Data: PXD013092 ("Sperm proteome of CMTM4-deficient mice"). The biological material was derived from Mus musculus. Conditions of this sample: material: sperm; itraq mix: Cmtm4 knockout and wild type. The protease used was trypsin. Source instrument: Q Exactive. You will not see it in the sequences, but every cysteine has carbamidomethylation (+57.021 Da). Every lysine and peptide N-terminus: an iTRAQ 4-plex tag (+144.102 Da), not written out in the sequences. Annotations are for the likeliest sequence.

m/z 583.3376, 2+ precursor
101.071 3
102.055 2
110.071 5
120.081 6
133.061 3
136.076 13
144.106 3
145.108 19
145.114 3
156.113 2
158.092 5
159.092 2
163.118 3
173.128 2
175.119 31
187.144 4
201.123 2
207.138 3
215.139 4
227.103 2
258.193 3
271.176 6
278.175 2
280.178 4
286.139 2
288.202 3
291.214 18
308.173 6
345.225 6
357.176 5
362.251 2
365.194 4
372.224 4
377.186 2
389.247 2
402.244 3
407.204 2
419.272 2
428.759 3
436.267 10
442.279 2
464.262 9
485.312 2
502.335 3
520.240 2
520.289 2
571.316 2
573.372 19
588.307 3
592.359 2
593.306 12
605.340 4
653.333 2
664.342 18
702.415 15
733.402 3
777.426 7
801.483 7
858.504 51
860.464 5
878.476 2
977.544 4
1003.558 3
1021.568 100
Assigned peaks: 175.119 -> y1, 288.202 -> y2, 389.247 -> y3, 502.335 -> y4, 573.372 -> y5, 702.415 -> y6, 801.483 -> y7, 858.504 -> y8, 308.173 -> b1, 365.194 -> b2, 464.262 -> b3, 593.306 -> b4, 664.342 -> b5, 777.426 -> b6, 878.476 -> b7, 158.092 -> y1-NH3, 271.176 -> y2-NH3, 372.224 -> y3-NH3, 485.312 -> y4-NH3, 860.464 -> b7-H2O, 280.178 -> a1, 436.267 -> a3, 187.144 -> internal-LT-CO, 215.139 -> internal-LT, 286.139 -> internal-GVE, 357.176 -> internal-GVEA, 102.055 -> E immonium, 136.076 -> Y immonium, 145.108 -> tag ion
Call: YGVEALTLR, almost certain
Mods: only the fixed ones
Calculated mass: 1164.6625 Da
Precursor error: -1.6 ppm
Share of listed intensity explained: 56%
Source protein: GPI-anchor transamidase component GPAA1 (Gpaa1, Q9WTK3)
Observed mass: 1164.661 Da
Residues whose order the peaks leave open: none